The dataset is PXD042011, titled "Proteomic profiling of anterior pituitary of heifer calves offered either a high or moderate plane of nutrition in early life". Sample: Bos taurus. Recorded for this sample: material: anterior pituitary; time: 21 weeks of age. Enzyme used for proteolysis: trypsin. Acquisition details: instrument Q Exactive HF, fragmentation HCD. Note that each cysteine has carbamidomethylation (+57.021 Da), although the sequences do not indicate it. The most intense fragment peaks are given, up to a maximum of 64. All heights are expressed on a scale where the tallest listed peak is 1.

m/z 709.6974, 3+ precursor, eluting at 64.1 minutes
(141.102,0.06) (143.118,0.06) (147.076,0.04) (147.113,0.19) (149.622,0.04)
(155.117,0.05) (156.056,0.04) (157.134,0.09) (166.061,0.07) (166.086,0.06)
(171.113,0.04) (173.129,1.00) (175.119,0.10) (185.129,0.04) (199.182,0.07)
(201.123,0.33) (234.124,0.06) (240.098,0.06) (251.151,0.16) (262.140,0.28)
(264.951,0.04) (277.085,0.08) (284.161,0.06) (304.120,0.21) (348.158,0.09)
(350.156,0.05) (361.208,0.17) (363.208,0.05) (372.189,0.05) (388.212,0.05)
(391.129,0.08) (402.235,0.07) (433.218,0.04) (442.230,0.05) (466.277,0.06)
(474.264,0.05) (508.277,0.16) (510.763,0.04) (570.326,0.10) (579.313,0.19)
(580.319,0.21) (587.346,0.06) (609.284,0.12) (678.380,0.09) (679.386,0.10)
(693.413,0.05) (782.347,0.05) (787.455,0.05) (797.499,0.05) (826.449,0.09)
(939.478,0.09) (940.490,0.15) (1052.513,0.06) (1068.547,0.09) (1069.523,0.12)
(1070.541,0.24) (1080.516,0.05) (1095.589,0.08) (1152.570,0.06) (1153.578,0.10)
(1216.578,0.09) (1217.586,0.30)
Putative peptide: IHHGMDDLIGGGHSILEGLR
Certainty: probable
Modifications: none
Monoisotopic mass: 2126.0691 Da
Precursor error: +0.6 ppm
Matched intensity: 9%
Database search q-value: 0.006
Protein: Golgi SNAP receptor complex member 2 (GOSR2, F1N652)
Protein positions: 176-195
Neutral mass: 2126.070 Da
Peak assignments: 175.119 (y_1), 474.264 (y_4), 587.346 (y_5), 787.455 (y_7), 1095.589 (y_11), 251.151 (b_2), 388.212 (b_3), 570.326 (y_5-NH3)
Probably mixed in: TVM[+15.9949]ENFVAFVDK/2 at m/z 708.35, with 147.113 (y_1), 201.123 (b_2), 262.140 (y_2), 348.158 (b_3), 361.208 (y_3), 508.277 (y_4), 579.313 (y_5), 678.380 (y_6)